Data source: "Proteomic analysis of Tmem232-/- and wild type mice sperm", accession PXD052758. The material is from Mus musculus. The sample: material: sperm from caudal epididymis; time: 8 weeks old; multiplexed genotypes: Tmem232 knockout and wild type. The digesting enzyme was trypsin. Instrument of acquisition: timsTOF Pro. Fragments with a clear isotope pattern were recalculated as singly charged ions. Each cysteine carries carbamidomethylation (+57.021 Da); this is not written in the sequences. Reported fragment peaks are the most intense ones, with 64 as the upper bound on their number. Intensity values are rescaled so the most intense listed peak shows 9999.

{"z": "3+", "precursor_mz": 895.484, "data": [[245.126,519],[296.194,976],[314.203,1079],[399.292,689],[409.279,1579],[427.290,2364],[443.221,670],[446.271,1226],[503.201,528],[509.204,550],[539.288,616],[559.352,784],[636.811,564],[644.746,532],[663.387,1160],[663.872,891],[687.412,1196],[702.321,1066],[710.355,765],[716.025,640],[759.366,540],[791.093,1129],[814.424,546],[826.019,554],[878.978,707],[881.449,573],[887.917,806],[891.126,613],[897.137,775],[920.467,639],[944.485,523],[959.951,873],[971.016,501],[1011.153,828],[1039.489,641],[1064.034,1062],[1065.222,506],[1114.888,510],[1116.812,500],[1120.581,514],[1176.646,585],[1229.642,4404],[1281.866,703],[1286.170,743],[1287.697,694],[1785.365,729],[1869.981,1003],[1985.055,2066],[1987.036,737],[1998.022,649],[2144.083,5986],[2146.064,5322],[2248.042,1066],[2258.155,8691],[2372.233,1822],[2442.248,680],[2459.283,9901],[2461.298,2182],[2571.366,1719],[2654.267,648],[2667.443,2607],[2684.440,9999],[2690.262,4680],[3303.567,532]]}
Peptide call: ILSLICNNSSEKPTAQQLQILWK (99%)
Theoretical neutral mass: 2683.4367 Da; Share of listed intensity explained: 42%; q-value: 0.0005; Protein: Phospholipase A-2-activating protein (Plaa, P27612); Residues: 579-601; Measured neutral mass: 2683.430 Da; Stretches of unproven order: I5-C6, S9-K12, P13-L18, W22-K23
Ions assigned:
296.194 b3-H2O
314.203 b3
399.292 a4
409.279 b4-H2O
427.290 b4
446.271 y3
559.352 y4
663.387 y11++
687.412 y5
878.978 y15++
1064.034 y18-H2O++
1120.581 y19-H2O++
1176.646 b21++
1229.642 y21++
1286.170 y22++
1985.055 y17
1998.022 b18
2258.155 y19
2571.366 y22
2684.440 prec